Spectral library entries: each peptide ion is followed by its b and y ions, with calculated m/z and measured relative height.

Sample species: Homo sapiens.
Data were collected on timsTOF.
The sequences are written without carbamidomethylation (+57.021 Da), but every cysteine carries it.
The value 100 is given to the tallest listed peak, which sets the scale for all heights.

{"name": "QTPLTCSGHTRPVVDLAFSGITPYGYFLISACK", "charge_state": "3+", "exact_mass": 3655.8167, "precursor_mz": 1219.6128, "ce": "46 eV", "Mz": [1318.650, 1221.597, 1170.094, 1119.570, 1083.489, 1063.028, 1034.518, 991.002, 917.467, 881.949, 825.407, 701.329, 578.297, 465.213, 378.181], "height": [40, 61, 60, 100, 22, 44, 89, 76, 51, 96, 81, 61, 51, 54, 61], "ann": ["y11", "y10", "b22²⁺", "b21²⁺", "b10", "b20²⁺", "b19²⁺", "b18²⁺", "b17²⁺", "b16²⁺", "b15²⁺", "b6", "y5", "y4", "y3"]}

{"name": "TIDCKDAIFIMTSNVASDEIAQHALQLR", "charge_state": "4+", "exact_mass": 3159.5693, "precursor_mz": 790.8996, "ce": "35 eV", "Mz": [1177.592, 1064.508, 1049.042, 992.499, 936.537, 926.979, 917.440, 876.455, 865.500, 832.939, 804.356, 775.918, 737.442, 733.319, 726.384, 690.865, 600.383, 589.300, 532.758, 529.346, 490.197, 416.262, 402.681], "height": [49, 39, 76, 44, 41, 44, 66, 53, 41, 23, 58, 52, 35, 32, 65, 41, 49, 100, 85, 21, 56, 71, 65], "ann": ["b10", "b9", "y19²⁺", "y18²⁺", "y8", "y17²⁺", "b8", "y16²⁺", "y7", "y15²⁺", "b7", "y14²⁺", "y6", "b6", "y13²⁺", "y12²⁺", "y5", "b10²⁺", "b9²⁺", "y4", "b4", "y3", "b7²⁺"]}

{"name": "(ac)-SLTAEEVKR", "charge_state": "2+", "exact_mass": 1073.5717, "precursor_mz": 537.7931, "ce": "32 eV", "Mz": [900.467, 832.452, 731.405, 673.304, 660.367, 544.261, 531.325, 415.219, 402.282, 344.182, 303.214], "height": [19, 100, 37, 26, 35, 32, 57, 25, 38, 20, 34], "ann": ["b8", "y7", "y6", "b6", "y5", "b5", "y4", "b4", "y3", "b3", "y2"]}

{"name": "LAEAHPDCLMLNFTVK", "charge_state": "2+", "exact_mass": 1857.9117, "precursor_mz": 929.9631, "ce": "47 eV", "Mz": [1365.629, 1337.659, 1251.586, 1240.606, 1138.502, 1007.461, 894.377, 734.347, 721.424, 619.320, 608.340, 522.267, 494.297, 246.181], "height": [8, 18, 49, 80, 10, 100, 43, 56, 26, 45, 84, 49, 60, 37], "ann": ["b12", "y11", "b11", "y10", "b10", "b9", "b8", "b7", "y6", "b6", "y5", "b5", "y4", "y2"]}

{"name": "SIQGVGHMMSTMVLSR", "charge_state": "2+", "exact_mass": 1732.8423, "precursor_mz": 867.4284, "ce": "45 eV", "Mz": [1249.585, 1055.505, 924.464, 810.393, 793.424, 706.392, 474.303], "height": [31, 100, 53, 91, 99, 55, 87], "ann": ["y11", "y9", "y8", "b8", "y7", "y6", "y4"]}

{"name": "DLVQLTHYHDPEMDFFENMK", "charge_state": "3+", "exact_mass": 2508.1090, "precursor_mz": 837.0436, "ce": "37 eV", "Mz": [1402.565, 1222.585, 1141.006, 1091.472, 1061.443, 1059.467, 1027.443, 970.901, 970.499, 930.403, 851.847, 847.878, 815.376, 807.436, 790.364, 724.844, 670.377, 644.273, 611.796, 569.329, 521.239, 456.245, 328.187], "height": [23, 40, 52, 71, 32, 53, 61, 100, 9, 71, 67, 58, 22, 47, 30, 31, 54, 47, 94, 43, 43, 69, 71], "ann": ["y11", "b10", "y18²⁺", "y17²⁺", "y8", "b17²⁺", "y16²⁺", "y15²⁺", "b8", "y7", "y13²⁺", "b14²⁺", "y6", "b7", "b13²⁺", "b12²⁺", "b6", "y10²⁺", "b10²⁺", "b5", "y4", "b4", "b3"]}

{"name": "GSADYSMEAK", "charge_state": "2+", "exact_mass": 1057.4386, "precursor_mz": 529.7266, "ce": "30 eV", "Mz": [914.392, 843.355, 728.328, 565.265, 494.188, 478.233, 347.193, 331.125], "height": [66, 100, 48, 78, 48, 42, 53, 50], "ann": ["y8", "y7", "y6", "y5", "b5", "y4", "y3", "b4"]}

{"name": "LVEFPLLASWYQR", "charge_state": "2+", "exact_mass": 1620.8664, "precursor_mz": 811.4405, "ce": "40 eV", "Mz": [1156.640, 1133.610, 1036.557, 923.473, 883.529, 810.389, 739.352, 699.408, 652.320, 586.324, 489.271, 342.202], "height": [12, 40, 21, 56, 34, 77, 46, 38, 70, 32, 100, 53], "ann": ["b10", "y9", "y8", "y7", "b8", "y6", "y5", "b6", "y4", "b5", "b4", "b3"]}

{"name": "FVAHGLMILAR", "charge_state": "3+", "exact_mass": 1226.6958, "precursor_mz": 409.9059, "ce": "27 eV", "Mz": [910.529, 773.470, 756.386, 716.449, 625.346, 603.365, 540.821, 512.262, 491.287, 472.324, 455.768, 435.239, 359.240, 246.156], "height": [50, 67, 27, 31, 42, 40, 39, 40, 43, 55, 49, 38, 100, 78], "ann": ["y8", "y7", "b7", "y6", "b6", "y5", "y10²⁺", "b5", "y9²⁺", "y4", "y8²⁺", "b8²⁺", "y3", "y2"]}

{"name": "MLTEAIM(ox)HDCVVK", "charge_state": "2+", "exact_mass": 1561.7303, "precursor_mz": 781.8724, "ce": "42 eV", "Mz": [1318.613, 1218.495, 1217.565, 757.366, 659.343, 620.307, 546.259, 505.280, 345.250], "height": [56, 80, 30, 48, 23, 60, 22, 85, 100], "ann": ["y11", "b10", "y10", "y6", "b6", "y5", "b5", "y4", "y3"]}

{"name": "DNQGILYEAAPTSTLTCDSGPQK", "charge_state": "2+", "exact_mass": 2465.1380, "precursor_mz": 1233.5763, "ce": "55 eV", "Mz": [1662.764, 1462.684, 1360.638, 1106.515, 1075.505, 1005.467, 1004.468, 933.431, 892.383, 804.389, 641.325, 528.241, 516.278, 415.157], "height": [39, 30, 33, 58, 29, 75, 28, 58, 100, 96, 55, 61, 80, 76], "ann": ["y16", "y14", "b13", "y10", "b10", "y9", "b9", "b8", "y8", "b7", "b6", "b5", "y5", "b4"]}